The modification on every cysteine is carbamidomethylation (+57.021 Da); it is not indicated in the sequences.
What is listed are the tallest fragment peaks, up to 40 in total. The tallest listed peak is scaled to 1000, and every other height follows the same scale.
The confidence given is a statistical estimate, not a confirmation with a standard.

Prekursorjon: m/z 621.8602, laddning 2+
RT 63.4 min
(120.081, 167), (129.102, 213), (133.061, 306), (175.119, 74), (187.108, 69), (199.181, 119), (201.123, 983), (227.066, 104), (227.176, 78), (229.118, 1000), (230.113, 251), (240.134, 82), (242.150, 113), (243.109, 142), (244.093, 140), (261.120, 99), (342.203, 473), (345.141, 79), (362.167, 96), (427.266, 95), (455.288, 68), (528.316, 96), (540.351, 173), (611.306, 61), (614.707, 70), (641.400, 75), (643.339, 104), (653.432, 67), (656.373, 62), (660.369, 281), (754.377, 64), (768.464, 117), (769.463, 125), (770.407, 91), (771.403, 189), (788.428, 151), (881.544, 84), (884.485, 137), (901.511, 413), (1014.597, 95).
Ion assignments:
- y_1, 133.061
- y_2, 261.120
- y_3, 362.167
- y_6, 660.369
- y_7, 788.428
- y_8, 901.511
- y_9, 1014.597
- b_2, 229.118
- b_3, 342.203
- b_4, 455.288
- b_7, 768.464
- b_8, 881.544
- y_2-H2O, 243.109
- y_2-NH3, 244.093
- y_3-NH3, 345.141
- y_6-NH3, 643.339
- y_7-NH3, 771.403
- y_8-NH3, 884.485
- a_2, 201.123
- int LI-CO, 199.181
- int LI, 227.176
- int TQ, 230.113
- int LQ, 242.150
- int LQKG, 427.266
Matches:
- DLILQKGITQN [0.90]
Modified residues: none
Chemical formula: C54H95N15O18
Error: +6.3 ppm
Matched intensity: 78%
Cleavage: one end was not made by the enzyme

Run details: For digestion, Asp-N was used. Instrument: Orbitrap Exploris 480, HCD.